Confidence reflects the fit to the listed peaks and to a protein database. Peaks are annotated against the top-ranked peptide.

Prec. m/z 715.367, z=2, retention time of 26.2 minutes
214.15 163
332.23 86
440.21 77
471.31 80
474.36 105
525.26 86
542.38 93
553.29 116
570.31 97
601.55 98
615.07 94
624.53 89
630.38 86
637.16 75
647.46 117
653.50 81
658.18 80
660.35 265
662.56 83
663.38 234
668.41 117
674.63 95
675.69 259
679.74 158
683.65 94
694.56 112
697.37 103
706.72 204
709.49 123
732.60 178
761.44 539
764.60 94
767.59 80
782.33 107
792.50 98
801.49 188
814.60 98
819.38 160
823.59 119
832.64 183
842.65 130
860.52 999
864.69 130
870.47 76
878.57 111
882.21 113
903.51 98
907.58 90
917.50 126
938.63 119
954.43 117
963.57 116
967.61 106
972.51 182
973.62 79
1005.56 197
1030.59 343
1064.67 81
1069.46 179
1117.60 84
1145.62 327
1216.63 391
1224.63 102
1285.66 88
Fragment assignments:
b2	214.15
y3	332.23
b5-NH3	440.21
y5	474.36
a6	542.38
b6-NH3	553.29
b6	570.31
y7	660.35
y8	761.44
y9	860.52
y11	1030.59
y12	1145.62
y13	1216.63
Best match: VNADGIVTGEAAGQK
Estimated confidence: 99%
Mods: none | Chemical formula: C59H100N18O23 | Calculated monoisotopic mass: 1428.7209 Da | Share of listed intensity explained: 37% | Bond coverage: 8 of 14 | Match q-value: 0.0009 | Neutral mass: 1428.719 Da

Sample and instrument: Recorded for this sample: run type: fraction series; organism: Candidatus Nanohaloarchaeum antarcticus with Halorubrum lacusprofundi (enrichment co-culture); material: cells (whole cell protein extract); extract: SDS-PAGE gel slice, in-gel trypsin digest; fraction: gel slice below 52 kDa. Protein cleavage by trypsin. MS used: Orbitrap Fusion Lumos. Fragments were measured at unit resolution, so match them within 0.5 m/z.